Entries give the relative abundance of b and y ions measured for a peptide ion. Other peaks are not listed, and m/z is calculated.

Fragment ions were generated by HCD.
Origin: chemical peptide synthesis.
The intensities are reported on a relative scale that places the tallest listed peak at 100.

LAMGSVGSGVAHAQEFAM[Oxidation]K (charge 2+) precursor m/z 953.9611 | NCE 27
147.113 8 y1
185.128 13 b2
294.148 28 y2
365.185 26 y3
512.254 24 y4
559.291 7 b6
641.296 14 y5
674.819 15 y13^2
724.354 19 y14^2
760.366 12 b9
767.870 31 y15^2
769.355 12 y6
796.380 52 y16^2
807.391 8 b17^2
840.392 31 y7
859.434 8 b10
861.901 100 y17^2
880.908 11 b18^2
897.419 27 y18^2
977.451 30 y8
1048.488 49 y9
1067.530 19 b12
1138.567 15 b13
1204.578 33 y11
1266.626 19 b14
1291.610 22 y12
1348.631 91 y13
1395.669 24 b15
1447.700 19 y14
1534.732 7 y15
1542.737 24 b16
1613.774 23 b17

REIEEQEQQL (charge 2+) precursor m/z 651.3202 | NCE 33
132.102 10 y1
260.160 19 y2
286.151 11 b2
329.164 6 b5^2
388.219 2 y3
393.193 7 b6^2
399.235 37 b3
457.714 12 b7^2
521.744 2 b8^2
528.278 63 b4
585.773 10 b9^2
657.320 80 b5
785.379 93 b6
914.421 100 b7
1042.480 67 b8
1170.539 9 b9

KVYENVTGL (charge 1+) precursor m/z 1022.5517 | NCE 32
228.171 5 b2
290.171 9 y3
391.234 17 b3
520.277 43 b4
634.320 26 b5
733.388 100 b6
795.388 5 y7
834.436 44 b7
891.457 18 b8

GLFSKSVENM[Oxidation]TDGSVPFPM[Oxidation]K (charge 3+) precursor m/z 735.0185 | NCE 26
147.113 7 y1
171.113 9 b2
318.165 16 y5^2
391.201 55 y3
405.213 6 b4
533.308 2 b5
538.269 3 y4
555.268 11 b10^2
605.792 2 b11^2
620.340 2 b6
635.322 91 y5
663.306 3 b12^2
691.816 7 b13^2
719.409 7 b7
734.391 100 y6
784.867 4 b15^2
821.423 7 y7
848.451 10 b8
878.444 18 y8
943.437 7 y17^2
962.494 10 b9
993.471 20 y9
1016.971 10 y18^2
1094.519 16 y10
1109.530 7 b10

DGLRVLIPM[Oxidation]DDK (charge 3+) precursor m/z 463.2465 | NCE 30
147.113 5 y1
173.056 1 b2
221.624 1 b4^2
262.140 13 y2
271.158 3 b5^2
311.131 29 y5^2
327.700 5 b6^2
367.673 1 y6^2
377.167 7 y3
442.241 9 b4
524.202 8 y4
541.309 27 b5
551.800 1 y9^2
608.342 2 y10^2
621.255 92 y5
636.853 3 y11^2
654.393 100 b6
734.339 4 y6
767.477 18 b7

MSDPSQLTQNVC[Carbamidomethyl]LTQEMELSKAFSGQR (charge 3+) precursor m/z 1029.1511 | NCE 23
175.119 8 y1
219.080 5 b2
334.107 19 b3
431.159 6 b4
440.735 4 y8^2
447.231 7 y4
518.192 9 b5
561.799 4 y10^2
594.299 8 y5
627.319 4 y11^2
646.250 27 b6
665.337 14 y6
691.840 6 y12^2
755.870 5 y13^2
759.334 44 b7
793.432 6 y7
806.393 11 y14^2
860.382 15 b8
862.935 8 y15^2
880.464 12 y8
942.951 46 y16^2
988.440 6 b9
992.485 22 y17^2
1049.506 48 y18^2
1102.483 4 b10
1113.536 35 y19^2
1122.590 5 y10
1164.060 100 y20^2
1201.552 7 b11
1220.602 59 y21^2
1246.577 4 b22^2
1253.631 5 y11
1284.631 18 y22^2
1328.147 10 y23^2
1376.673 23 y24^2
1382.673 4 y12

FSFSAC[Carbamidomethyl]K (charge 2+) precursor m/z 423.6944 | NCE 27
147.113 4 y1
235.108 33 b2
306.644 5 y5^2
307.143 26 y2
350.160 1 y6^2
378.181 17 y3
382.176 1 b3
465.213 48 y4
612.281 100 y5
699.313 88 y6

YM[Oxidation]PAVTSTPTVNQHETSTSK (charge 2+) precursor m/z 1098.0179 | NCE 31
311.106 37 b2
422.225 6 y4
479.196 29 b4
578.264 10 b5
652.315 11 y6
789.374 8 y7
809.389 7 y15^2
917.432 11 y8
942.969 73 y18^2
1031.475 13 y9
1328.644 100 y12
1429.692 12 y13
1516.724 22 y14
1617.771 24 y15

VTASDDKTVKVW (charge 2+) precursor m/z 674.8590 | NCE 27
201.123 43 b2
205.097 41 y1
304.166 48 y2
432.261 19 y3
474.219 5 b5
523.280 34 b10^2
539.282 19 y9^2
572.814 100 b11^2
574.801 43 y10^2
625.325 56 y11^2
632.377 5 y5
717.341 15 b7
760.472 6 y6
818.389 16 b8
875.499 6 y7
917.457 49 b9
990.525 13 y8
1045.552 48 b10
1077.557 20 y9
1144.621 15 b11
1148.595 38 y10
1249.642 6 y11

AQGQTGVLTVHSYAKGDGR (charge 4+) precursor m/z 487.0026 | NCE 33
175.119 8 y1
200.103 47 b2
232.140 80 y2
257.124 7 b3
302.164 6 y6^2
330.830 3 y9^3
347.167 2 y3
397.535 6 y11^3
404.189 34 y4
427.212 17 y8^2
435.230 16 y12^3
495.741 89 y9^2
520.943 2 y15^3
532.284 19 y5
543.252 6 b6
545.275 32 y10^2
595.799 73 y11^2
603.321 23 y6
652.341 100 y12^2
701.875 16 y13^2
730.386 45 y14^2
766.384 29 y7
780.910 40 y15^2
853.416 72 y8
990.475 46 y9
1089.544 11 y10
1190.591 9 y11

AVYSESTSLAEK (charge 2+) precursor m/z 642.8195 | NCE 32
147.113 17 y1
171.113 59 b2
276.155 8 y2
334.176 12 b3
347.193 25 y3
460.277 9 y4
547.309 15 y5
557.767 8 y10^2
637.283 6 b6
648.356 23 y6
735.388 59 y7
864.431 45 y8
951.463 100 y9
1114.526 74 y10

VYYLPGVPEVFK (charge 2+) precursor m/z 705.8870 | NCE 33
147.113 13 y1
263.139 81 b2
294.181 4 y2
393.250 3 y3
426.202 40 b3
436.747 18 y8^2
619.345 44 y5
718.413 3 y6
775.435 9 y7
872.488 100 y8
985.572 15 y9
1148.635 10 y10